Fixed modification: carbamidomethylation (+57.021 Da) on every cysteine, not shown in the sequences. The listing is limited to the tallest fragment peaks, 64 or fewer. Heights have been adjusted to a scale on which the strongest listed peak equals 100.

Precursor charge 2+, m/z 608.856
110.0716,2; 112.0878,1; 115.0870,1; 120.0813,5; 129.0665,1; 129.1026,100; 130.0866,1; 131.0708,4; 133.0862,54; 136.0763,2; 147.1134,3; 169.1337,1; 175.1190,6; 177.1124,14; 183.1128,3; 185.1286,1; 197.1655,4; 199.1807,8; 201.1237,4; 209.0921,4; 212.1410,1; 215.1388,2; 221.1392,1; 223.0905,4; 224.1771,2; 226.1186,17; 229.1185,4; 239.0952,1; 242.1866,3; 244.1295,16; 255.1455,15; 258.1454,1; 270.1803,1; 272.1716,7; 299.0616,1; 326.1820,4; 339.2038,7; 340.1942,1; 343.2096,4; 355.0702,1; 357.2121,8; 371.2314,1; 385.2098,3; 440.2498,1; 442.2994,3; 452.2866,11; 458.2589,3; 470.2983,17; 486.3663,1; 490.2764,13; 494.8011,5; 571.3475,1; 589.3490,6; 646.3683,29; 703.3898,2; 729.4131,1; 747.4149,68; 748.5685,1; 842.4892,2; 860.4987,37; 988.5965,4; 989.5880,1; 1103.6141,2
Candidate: LDKLTGVFAPR - 99%
Modifications: none; Formula: C56H93N15O15; Theoretical neutral mass: 1215.6976 Da; Bond coverage: 10 of 10; Observed mass: 1215.697 Da
Assigned peaks:
y7+ 747.4149
y8+ 860.4987
y6+ 646.3683
b4+ 470.2983
int(DK) 244.1295
y2-NH3+ 255.1455
y4+ 490.2764
b4-H2O+ 452.2866
b3+ 357.2121
y2+ 272.1716
b3-H2O+ 339.2038
y1+ 175.1190
y5+ 589.3490
imm F 120.0813
y9++ 494.8011
y9+ 988.5965
y3+ 343.2096
y3-NH3+ 326.1820
a2+ 201.1237
b2+ 229.1185
int(KL) 242.1866
a4+ 442.2994
int(DKLT) 458.2589
y10+ 1103.6141
y8-H2O+ 842.4892
int(LT) 215.1388
int(TGV) 258.1454
b5+ 571.3475
int(LTGV) 371.2314
imm R-NH3 112.0878

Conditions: The specimen is from Homo sapiens. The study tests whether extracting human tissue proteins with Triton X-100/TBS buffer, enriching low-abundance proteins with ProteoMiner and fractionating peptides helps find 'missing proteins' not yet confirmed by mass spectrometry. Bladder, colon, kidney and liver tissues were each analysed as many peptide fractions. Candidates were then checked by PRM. The method of fragmentation was HCD.